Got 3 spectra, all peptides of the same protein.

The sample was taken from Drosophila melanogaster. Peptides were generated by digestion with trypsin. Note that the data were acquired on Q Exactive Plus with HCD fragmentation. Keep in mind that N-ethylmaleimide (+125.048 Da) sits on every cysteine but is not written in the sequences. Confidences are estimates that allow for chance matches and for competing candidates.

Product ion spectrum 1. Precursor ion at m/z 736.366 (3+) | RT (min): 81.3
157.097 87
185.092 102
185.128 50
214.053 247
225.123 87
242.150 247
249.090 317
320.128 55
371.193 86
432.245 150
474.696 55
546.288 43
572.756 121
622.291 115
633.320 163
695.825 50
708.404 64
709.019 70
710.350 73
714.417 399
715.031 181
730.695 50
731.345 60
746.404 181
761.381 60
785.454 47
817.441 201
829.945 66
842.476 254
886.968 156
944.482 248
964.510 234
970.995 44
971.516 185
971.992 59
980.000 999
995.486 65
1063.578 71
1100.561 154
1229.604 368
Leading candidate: TM[Oxidation]ADNNERPVVFALSNPTSK
ID confidence: high, 99%
Assigned peaks: 185.092: b2-CH4SO, 185.128: internal AL, 249.090: b2, 320.128: b3, 432.245: y4, 474.696: b8++, 546.288: y5, 572.756: b10++, 622.291: b11++, 633.320: y6, 695.825: b12++, 708.404: y13++, 715.031: precursor-CH4SO+++, 730.695: precursor-NH3+++, 731.345: b13++, 746.404: y7, 817.441: y8, 829.945: y15++, 886.968: y16++, 944.482: y17++, 964.510: y9, 970.995: y18-H2O++, 980.000: y18++, 1063.578: y10

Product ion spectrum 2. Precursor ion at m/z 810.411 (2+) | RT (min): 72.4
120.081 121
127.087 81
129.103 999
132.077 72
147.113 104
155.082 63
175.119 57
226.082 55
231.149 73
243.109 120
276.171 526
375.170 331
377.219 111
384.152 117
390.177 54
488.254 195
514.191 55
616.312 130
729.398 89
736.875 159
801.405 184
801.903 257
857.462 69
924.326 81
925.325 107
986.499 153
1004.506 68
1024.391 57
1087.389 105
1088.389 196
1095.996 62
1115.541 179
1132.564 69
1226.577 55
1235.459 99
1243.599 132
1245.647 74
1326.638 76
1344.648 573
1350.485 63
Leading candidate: FKTQEEQLQLCK
ID confidence: high, 99%
Assigned peaks: 120.081: F immonium, 129.103: y1-H2O, 147.113: y1, 276.171: b2, 375.170: y2, 377.219: b3, 488.254: y3, 616.312: y4, 729.398: y5, 736.875: y11++, 801.405: precursor-H2O++, 801.903: precursor-NH3++, 857.462: y6, 986.499: y7, 1004.506: b8, 1115.541: y8, 1132.564: b9, 1226.577: y9-NH3, 1243.599: y9, 1245.647: b10, 1326.638: y10-H2O, 1344.648: y10

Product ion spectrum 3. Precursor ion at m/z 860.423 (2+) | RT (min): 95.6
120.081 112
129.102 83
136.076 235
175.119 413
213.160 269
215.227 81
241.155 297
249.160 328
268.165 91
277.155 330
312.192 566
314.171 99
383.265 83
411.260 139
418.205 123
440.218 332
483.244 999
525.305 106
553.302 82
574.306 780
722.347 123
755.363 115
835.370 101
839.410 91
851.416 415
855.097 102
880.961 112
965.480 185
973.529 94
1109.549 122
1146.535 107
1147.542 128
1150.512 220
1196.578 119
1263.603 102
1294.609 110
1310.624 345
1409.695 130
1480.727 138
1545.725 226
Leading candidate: YLYLSDLYDRNER
ID confidence: high, 99%
Assigned peaks: 136.076: Y immonium, 175.119: y1, 249.160: a2, 277.155: b2, 418.205: y3, 440.218: b3, 483.244: y7++, 525.305: a4, 553.302: b4, 574.306: y4, 722.347: y11++, 755.363: b6, 835.370: y6-NH3, 851.416: precursor-H2O++, 965.480: y7, 1146.535: b9, 1147.542: b9 isotope, 1150.512: y9-NH3, 1263.603: y10-NH3, 1545.725: b12

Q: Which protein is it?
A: Malic enzyme (Men-b, E1JIZ4).

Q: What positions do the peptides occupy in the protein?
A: FKTQEEQLQLCK (86-97), YLYLSDLYDRNER (110-122), TMADNNERPVVFALSNPTSK (433-452).

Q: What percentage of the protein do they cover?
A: 45 of 624 residues, which is 7%.